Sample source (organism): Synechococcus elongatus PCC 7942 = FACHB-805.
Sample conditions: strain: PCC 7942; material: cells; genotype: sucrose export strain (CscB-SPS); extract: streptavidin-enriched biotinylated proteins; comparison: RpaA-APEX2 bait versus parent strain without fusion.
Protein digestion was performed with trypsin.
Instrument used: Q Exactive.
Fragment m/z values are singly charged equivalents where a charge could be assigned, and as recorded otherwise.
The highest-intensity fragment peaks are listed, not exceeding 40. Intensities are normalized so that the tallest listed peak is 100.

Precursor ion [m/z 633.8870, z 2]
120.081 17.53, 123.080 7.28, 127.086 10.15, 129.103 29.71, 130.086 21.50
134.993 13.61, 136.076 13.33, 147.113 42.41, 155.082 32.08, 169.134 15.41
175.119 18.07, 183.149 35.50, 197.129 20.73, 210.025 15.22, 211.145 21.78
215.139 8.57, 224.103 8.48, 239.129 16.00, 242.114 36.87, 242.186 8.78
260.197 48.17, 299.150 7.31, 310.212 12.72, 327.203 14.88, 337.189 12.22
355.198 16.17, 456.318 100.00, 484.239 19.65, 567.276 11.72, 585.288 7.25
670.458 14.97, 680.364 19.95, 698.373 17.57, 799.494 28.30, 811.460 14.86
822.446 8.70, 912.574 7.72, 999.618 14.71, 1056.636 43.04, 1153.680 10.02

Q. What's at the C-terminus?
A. Lysine, i.e. K.

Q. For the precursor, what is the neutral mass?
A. A neutral mass of 1265.759 Da follows from (m/z − 1.00728) × 2.

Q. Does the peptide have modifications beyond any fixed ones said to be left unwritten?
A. No, none.

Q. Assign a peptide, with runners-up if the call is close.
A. LPGSLETIPVLK
Confidence: near certain, 99%

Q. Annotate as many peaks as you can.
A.
PG-CO internal	127.086
y1-H2O	129.103
y1-NH3	130.086
y1	147.113
PG internal	155.082
PV-CO internal	169.134
a2	183.149
PV internal	197.129
b2	211.145
TI internal	215.139
PGS-H2O internal	224.103
PGS internal	242.114
y2-H2O	242.186
y2	260.197
IPV internal	310.212
a4	327.203
b4-H2O	337.189
b4	355.198
y4	456.318
PGSLE internal	484.239
PGSLET internal	585.288
y6	670.458
b7-H2O	680.364
b7	698.373
y7	799.494
b8	811.460
y8	912.574
y9	999.618
y10	1056.636
y11	1153.680

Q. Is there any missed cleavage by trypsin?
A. Count: 0.

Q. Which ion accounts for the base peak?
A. That peak, m/z 456.318, is y4: the last 4 residues (PVLK), charge 1+.